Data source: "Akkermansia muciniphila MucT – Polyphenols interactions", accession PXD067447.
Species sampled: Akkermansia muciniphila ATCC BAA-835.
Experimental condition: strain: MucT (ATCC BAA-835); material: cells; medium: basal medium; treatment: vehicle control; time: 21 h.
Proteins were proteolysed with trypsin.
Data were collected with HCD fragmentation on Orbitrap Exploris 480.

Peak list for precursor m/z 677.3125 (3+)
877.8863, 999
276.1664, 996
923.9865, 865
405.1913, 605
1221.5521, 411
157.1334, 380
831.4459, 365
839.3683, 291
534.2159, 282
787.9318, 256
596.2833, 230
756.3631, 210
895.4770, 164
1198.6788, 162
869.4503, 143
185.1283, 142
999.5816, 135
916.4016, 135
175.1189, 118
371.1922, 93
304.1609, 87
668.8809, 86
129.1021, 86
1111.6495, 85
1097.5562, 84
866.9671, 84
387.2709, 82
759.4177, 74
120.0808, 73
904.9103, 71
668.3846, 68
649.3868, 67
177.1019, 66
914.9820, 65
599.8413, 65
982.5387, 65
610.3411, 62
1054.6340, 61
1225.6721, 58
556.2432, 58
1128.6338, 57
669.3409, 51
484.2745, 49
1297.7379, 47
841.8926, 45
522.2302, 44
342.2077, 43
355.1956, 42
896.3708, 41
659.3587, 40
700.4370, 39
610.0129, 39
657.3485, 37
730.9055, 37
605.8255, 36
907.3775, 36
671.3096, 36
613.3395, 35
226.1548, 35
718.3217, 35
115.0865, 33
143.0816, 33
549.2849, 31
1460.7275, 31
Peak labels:
mz,ion
175.1189,y1
276.1664,y2
522.2302,y4
405.1913,y6^2
596.2833,y10^2
718.3217,y12^2
839.3683,b7
1221.5521,b11
877.8863,b15^2
907.3775,y7-NH3
904.9103,y15-NH3^2
177.1019,a2
671.3096,precursor-H2O^3
534.2159,int(DMRM)
120.0808,immonium F
Best hit: GFSFREDGPLDMRMDTR
ID confidence: 90%
Not ruled out: none found
Modified residues: none; Elemental formula: C85H132N26O28S2; Theoretical neutral mass: 2028.9146 Da; Error: +0.5 ppm; Intensity explained: 46%; Bonds covered: 6 of 16; Organism: Akkermansia muciniphila; Residues whose order the peaks leave open: G1-R5, E6-D7, G8-D11, M12-R13, M14-D15
Likely co-fragmented peptide: ALGGASGGYVSGPKEVVDVLR (3+), giving b2 185.1283, y3 387.2709, y6 700.4370, y10 1111.6495, y11 1198.6788